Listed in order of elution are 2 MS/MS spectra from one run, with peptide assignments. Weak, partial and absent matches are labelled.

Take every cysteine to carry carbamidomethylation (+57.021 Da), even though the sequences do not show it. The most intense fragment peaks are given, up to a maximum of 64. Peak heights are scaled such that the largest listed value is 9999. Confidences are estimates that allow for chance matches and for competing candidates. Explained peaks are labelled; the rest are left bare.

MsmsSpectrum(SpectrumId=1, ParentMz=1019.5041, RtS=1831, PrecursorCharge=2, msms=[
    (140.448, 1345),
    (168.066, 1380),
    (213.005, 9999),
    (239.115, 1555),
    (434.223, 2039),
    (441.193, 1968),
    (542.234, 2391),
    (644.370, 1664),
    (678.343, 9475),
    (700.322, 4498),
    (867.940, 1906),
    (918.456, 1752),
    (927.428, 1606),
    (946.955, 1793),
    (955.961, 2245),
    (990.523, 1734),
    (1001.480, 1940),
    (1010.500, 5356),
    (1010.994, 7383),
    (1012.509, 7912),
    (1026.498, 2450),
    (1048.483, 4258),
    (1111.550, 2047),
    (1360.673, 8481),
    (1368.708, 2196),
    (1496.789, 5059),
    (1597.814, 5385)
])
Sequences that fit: no reliable match

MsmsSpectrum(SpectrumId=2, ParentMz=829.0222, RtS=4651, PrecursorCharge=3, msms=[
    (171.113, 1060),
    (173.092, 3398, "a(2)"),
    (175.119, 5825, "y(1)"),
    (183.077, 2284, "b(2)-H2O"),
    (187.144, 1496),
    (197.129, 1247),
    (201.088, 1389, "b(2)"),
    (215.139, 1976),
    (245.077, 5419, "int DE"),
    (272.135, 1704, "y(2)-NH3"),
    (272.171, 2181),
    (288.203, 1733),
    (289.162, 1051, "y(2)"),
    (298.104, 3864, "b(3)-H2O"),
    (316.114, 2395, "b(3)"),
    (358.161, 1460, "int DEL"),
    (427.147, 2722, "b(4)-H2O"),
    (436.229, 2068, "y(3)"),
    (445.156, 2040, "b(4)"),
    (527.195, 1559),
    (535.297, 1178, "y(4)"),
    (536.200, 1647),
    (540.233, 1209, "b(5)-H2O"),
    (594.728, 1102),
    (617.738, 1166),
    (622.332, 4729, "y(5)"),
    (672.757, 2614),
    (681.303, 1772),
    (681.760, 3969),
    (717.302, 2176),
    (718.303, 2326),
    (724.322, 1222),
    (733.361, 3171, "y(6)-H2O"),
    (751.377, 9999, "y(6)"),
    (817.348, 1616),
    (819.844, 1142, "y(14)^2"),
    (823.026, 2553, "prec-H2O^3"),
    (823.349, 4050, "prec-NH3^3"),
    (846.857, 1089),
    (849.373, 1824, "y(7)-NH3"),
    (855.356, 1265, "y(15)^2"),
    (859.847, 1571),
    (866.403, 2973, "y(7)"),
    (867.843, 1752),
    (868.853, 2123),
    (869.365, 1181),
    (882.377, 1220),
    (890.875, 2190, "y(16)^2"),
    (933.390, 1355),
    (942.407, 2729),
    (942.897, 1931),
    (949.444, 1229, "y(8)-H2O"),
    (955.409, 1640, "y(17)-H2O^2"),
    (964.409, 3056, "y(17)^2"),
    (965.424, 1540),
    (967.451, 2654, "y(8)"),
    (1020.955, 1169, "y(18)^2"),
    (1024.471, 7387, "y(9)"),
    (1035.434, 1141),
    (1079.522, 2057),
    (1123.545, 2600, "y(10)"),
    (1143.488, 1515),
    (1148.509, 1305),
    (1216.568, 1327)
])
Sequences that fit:
- EADELFAAGEYQVGTDESVFNR + a calcium ion in place of two protons (+37.947 Da) (site open) | 0.90

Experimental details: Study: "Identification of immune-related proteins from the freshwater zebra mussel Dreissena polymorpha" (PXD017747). The sample was sourced from Dreissena polymorpha. Hemolymph centrifuged into hemocytes (Tri-reagent extraction) and plasma (acetone precipitation); short SDS-PAGE migration, single band, trypsin digestion; nanoLC C18 90 min gradient, Q Exactive HF data-dependent Top20, spectral counting. Peptides were generated by digestion with trypsin. The spectra were recorded on Q Exactive HF.